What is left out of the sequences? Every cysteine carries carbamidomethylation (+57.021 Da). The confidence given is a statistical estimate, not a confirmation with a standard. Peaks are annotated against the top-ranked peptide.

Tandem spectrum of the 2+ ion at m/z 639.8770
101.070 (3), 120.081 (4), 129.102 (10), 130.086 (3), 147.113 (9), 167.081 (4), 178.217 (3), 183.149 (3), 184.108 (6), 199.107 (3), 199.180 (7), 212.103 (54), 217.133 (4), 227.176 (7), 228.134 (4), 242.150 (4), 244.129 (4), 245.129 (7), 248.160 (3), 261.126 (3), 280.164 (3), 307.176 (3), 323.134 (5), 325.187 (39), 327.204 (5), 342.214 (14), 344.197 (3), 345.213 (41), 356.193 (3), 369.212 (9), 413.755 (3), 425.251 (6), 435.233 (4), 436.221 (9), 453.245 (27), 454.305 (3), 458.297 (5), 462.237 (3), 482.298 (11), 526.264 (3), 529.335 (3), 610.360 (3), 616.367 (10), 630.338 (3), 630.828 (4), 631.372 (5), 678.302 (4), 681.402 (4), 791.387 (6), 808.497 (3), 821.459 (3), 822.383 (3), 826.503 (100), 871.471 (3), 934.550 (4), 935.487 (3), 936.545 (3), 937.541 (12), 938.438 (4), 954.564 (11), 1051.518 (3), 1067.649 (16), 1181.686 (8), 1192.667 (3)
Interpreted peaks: 147.113 y1 +K | 248.160 y2 +T | 345.213 y3 +P | 458.297 y4 +L | 529.335 y5 +A | 616.367 y6 +S | 826.503 y8 +PI | 413.755 y8(2+) | 954.564 y9 +Q | 1067.649 y10 +L | 1181.686 y11 +N | 212.103 b2 +PN | 325.187 b3 +L | 453.245 b4 +Q | 821.459 b8 | 129.102 y1-H2O | 130.086 y1-NH3 | 327.204 y3-H2O | 808.497 y8-H2O | 936.545 y9-H2O | 937.541 y9-NH3 | 307.176 b3-H2O | 435.233 b4-H2O | 436.221 b4-NH3 | 184.108 a2 | 425.251 a4 | 199.107 internal PT | 228.134 internal NL | 242.150 internal LQ | 356.193 internal NLQ | 369.212 internal PISA | 482.298 internal PISAL | 101.070 immonium Q
Call: PNLQPISALPTK 0.99
Modified residues: none | Formula: C58H99N15O17 | Matched intensity: 76% | Bonds covered: 10 of 11 | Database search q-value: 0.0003 | Residues whose order the peaks leave open: P5-I6

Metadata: The sample: run type: standard; material: synthetic tryptic peptide pool. Fragmentation by HCD; spectra measured on Orbitrap Fusion ETD. No biological sample was used; the peptides were synthesised.